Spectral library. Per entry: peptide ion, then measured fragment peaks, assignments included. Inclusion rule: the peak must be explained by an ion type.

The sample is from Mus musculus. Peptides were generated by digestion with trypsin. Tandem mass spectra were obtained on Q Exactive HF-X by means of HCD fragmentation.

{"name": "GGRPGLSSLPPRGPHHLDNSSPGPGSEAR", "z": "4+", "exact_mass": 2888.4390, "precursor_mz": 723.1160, "peaks": [[770.378,100,"y8"],[733.901,63,"b15^2"],[385.693,38,"y8^2"],[673.327,30,"y7"],[616.303,23,"y6"],[1173.511,23,"y12"],[1051.533,23,"b21-H2O^2"],[649.342,22,"b19^3"],[611.325,22,"b18^3"],[718.864,20,"prec-NH3^4"],[719.111,18,"prec-NH3^4+i"],[1058.489,18,"y11"],[857.410,18,"y9"],[802.933,17,"b16^2+i"],[535.289,15,"b16^3"],[1060.534,15,"b21^2"],[802.432,15,"b16^2"],[308.655,14,"y6^2"],[707.362,13,"b21^3"],[678.352,13,"b20^3"],[944.442,11,"y10"],[246.155,11,"y2"],[916.487,10,"b18^2"],[825.452,10,"b9"],[572.982,10,"b17^3"],[1286.590,9,"y13"],[718.614,9,"prec-H2O^4"],[271.150,8,"b3"],[1033.000,7,"y20^2"],[519.252,5,"y5"],[758.720,5,"b23^3"],[429.210,4,"y9^2"],[973.498,4,"b19^2"],[1017.020,4,"b20^2"],[859.466,4,"b17^2+i"],[588.328,3,"b12^2"],[1024.488,3,"y20-NH3^2"],[689.006,3,"y20^3"],[797.462,3,"a9"],[1137.577,3,"b23^2"],[201.124,3,"int. LS"],[858.970,3,"b17^2"],[694.355,2,"b8-H2O"],[873.771,2,"y26^3"]]}
Estimated confidence: secure

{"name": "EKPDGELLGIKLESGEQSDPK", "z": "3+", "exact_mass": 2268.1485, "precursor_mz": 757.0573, "peaks": [[244.165,100,"y2"],[1006.512,83,"y19^2"],[240.134,65,"b2-H2O"],[1089.510,18,"y10"],[1004.497,17,"b19-H2O^2"],[976.419,14,"y9"],[625.311,14,"int. PDGELL"],[847.379,12,"y8"],[226.156,11,"y2-H2O"],[900.469,11,"y17^2"],[671.343,11,"y19^3"],[1387.692,11,"y13"],[1004.984,10,"b19-NH3^2"],[751.045,9,"prec-H2O^3"],[1217.593,9,"y11"],[399.151,8,"int. PDGE"],[1013.491,7,"b19^2"],[957.967,7,"y18^2"],[1052.545,7,"b10"],[1034.548,6,"b10-H2O"],[213.087,6,"int. PD"],[864.444,5,"b8-H2O"],[1500.769,5,"y14"],[609.300,4,"y11^2"],[949.466,4,"y18-NH3^2"],[270.107,4,"int. PDG"],[258.143,4,"b2"],[199.179,4,"int. LL-CO"],[171.113,4,"int. LG"],[807.435,4,"y15^2"],[185.092,4,"int. PD-CO"],[452.216,4,"b4-H2O"],[227.176,3,"int. LL"]]}
Estimated confidence: secure

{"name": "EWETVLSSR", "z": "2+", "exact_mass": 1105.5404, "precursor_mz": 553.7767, "peaks": [[86.097,100,"L/I immonium"],[462.267,61,"y4"],[662.382,43,"y6"],[298.118,41,"b2-H2O"],[349.183,40,"y3"],[561.334,36,"y5"],[791.420,32,"y7"],[288.132,21,"a2"],[102.055,18,"a1"],[175.119,18,"y1"],[758.370,13,"b6"],[159.092,10,"W immonium"],[528.208,10,"b4-H2O"],[84.045,9,"E-H2O immonium"],[332.156,6,"y3-NH3"],[262.149,6,"y2"]]}
Estimated confidence: secure